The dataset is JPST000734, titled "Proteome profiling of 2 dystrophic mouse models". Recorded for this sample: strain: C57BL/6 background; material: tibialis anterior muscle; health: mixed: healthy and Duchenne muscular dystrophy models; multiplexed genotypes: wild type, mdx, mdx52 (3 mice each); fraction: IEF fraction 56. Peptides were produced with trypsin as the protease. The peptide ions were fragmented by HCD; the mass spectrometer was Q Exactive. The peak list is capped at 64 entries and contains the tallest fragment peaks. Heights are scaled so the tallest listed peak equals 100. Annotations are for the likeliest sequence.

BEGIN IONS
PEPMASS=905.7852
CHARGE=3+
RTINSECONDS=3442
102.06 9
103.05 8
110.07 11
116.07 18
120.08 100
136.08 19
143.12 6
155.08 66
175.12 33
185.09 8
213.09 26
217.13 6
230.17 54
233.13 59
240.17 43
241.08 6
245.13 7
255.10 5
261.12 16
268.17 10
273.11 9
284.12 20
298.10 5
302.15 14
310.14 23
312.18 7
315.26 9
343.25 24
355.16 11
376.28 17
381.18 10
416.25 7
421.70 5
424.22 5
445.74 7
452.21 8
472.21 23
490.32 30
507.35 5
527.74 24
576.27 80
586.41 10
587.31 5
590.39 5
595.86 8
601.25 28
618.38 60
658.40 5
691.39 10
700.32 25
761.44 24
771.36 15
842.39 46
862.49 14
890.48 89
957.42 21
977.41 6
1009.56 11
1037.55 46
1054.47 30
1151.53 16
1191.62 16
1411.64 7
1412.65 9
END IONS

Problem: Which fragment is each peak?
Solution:
- y1 +R, 175.12
- y2 +H, 312.18
- y3 +C[+57.0215], 472.21
- y4 +E, 601.25
- y5 +V, 700.32
- y6 +A, 771.36
- y7 +A, 842.39
- y7(2+), 421.70
- y8 +D, 957.42
- y9 +P, 1054.47
- y9(2+), 527.74
- y10 +P, 1151.53
- y10(2+), 576.27
- y12 +PY, 1411.64
- b1 +[+229.1629]-L, 343.25
- b2 +F, 490.32
- b3 +Q, 618.38
- b4 +E[+14.0157], 761.44
- b5 +E, 890.48
- b6 +F, 1037.55
- b8 +PG, 1191.62
- a1, 315.26
- a3, 590.39
- a5, 862.49
- a6, 1009.56
- int PG, 155.08
- int PD-CO, 185.09
- int PD, 213.09
- int FP-CO, 217.13
- int PY-CO, 233.13
- int FP, 245.13
- int E[+14.0157]E-H2O, 255.10
- int PY, 261.12
- int PGI, 268.17
- int E[+14.0157]E, 273.11
- int PDA, 284.12
- int C[+57.0215]H, 298.10
- int FPG, 302.15
- int PPD, 310.14
- int PDAA, 355.16
- int PPDA, 381.18
- int PPDAA, 452.21
- Imm-E, 102.06
- Imm-H, 110.07
- Imm-F, 120.08
- Imm-Y, 136.08
- tag ion, 230.17
- y12 iso1, 1412.65

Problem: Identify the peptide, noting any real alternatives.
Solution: [+229.1629]-LFQE[+14.0157]EFPGIPYPPDAAVEC[+57.0215]HR, highly likely

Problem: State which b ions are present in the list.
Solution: b1, b2, b3, b4, b5, b6 and b8.

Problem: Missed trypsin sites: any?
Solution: The peptide contains none.

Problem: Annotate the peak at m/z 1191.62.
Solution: The peak at m/z 1191.62 is b8: the first 8 residues (LFQEEFPG), charge 1+.